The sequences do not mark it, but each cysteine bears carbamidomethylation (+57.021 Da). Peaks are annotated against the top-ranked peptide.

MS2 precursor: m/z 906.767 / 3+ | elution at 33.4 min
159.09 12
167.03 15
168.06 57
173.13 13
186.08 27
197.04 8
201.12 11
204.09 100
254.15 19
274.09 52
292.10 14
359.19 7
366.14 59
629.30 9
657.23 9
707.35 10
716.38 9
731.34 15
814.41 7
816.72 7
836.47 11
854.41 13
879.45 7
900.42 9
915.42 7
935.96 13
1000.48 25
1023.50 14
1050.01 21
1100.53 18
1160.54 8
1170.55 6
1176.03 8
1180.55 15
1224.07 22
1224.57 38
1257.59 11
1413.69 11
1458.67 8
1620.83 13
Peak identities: imm. W 159.09 | b3-18 254.15 | b4 359.19 | y10(2+) 629.30 | y12(2+) 707.35 | y6 731.34 | y14(2+) 814.41 | y8 915.42 | y16(2+) 935.96 | y17(2+) 1000.48 | y18(2+) 1050.01 | y19(2+) 1100.53 | y20(2+) 1180.55 | y21(2+) 1224.07 | y21(2+) isotope 1224.57 | y10 1257.59 | y12 1413.69
Peptide candidates:
  ASISCTVENETIGVWRPSPPTCEK - good
Mods: only the fixed ones; Monoisotopic mass: 2717.2789 Da; Bonds covered: 11 of 23; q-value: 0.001; Termini: one end was not made by the enzyme; Residues the ladder does not order: A1-I3, N9-E10, T11-I12, G13-V14, W15-R16, P17-S18, P19-K24

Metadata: Recorded for this sample: material: plasma. Protease for the digest: trypsin. Fragmentation was carried out by HCD.